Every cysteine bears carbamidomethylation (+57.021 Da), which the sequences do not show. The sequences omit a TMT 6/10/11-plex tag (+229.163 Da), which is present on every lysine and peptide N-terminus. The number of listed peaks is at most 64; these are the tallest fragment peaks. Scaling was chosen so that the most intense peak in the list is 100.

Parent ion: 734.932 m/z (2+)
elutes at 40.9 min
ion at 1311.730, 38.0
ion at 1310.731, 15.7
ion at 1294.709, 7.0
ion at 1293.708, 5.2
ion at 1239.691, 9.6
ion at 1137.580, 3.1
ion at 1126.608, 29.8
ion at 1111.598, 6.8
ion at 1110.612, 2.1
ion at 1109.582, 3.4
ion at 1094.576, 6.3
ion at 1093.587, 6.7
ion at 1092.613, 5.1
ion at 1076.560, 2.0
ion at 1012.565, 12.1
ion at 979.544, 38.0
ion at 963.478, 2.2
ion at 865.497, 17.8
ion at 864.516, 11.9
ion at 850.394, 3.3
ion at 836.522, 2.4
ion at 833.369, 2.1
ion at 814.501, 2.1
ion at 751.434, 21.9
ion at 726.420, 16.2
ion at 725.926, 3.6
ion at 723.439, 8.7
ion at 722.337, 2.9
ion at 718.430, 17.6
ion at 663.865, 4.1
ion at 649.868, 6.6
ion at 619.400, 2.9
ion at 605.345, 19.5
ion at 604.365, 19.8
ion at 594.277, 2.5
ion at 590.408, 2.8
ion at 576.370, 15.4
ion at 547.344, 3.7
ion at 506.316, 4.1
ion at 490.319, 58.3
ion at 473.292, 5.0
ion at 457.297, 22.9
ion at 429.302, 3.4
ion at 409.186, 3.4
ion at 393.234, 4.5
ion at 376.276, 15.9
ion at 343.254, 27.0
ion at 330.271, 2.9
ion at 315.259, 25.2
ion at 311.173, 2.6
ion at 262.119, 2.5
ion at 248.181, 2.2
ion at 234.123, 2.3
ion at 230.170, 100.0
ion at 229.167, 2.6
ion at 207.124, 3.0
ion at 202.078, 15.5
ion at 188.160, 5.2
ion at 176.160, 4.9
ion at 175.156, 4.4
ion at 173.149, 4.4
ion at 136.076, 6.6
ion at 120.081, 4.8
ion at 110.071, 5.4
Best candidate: INFFLN[Deamidated]NK
Conf.: 99%
Chemical formula: C64[13C]8H111N13[15N]2O17 | Monoisotopic mass: 1467.8491 Da | Explained intensity: 72% | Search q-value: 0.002 | Neutral mass: 1467.849 Da
Ions assigned: [(230.170, "tag ion"), (490.319, "y2"), (979.544, "b6"), (1126.608, "y7"), (343.254, "b1"), (315.259, "a1"), (457.297, "b2"), (751.434, "b4"), (604.365, "b3"), (605.345, "y3"), (865.497, "y5"), (718.430, "y4"), (726.420, "precursor-NH3(2+)"), (376.276, "y1"), (576.370, "a3"), (1012.565, "y6"), (864.516, "b5"), (723.439, "a4"), (1093.587, "b7"), (473.292, "y2-NH3"), (120.081, "immonium F"), (725.926, "precursor-H2O(2+)"), (1109.582, "y7-NH3"), (429.302, "a2"), (409.186, "int(NFF)"), (262.119, "int(NF)"), (836.522, "a5"), (234.123, "int(NF-CO)"), (1076.560, "b7-NH3")]

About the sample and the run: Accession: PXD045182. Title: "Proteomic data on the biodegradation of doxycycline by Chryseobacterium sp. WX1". The sample originates from Chryseobacterium sp. P567. Sample details: strain: WX1; material: cells; time: 24 h; medium: doxycycline degradation medium. Digestion protease: trypsin. Instrument: Orbitrap Exploris 480, HCD.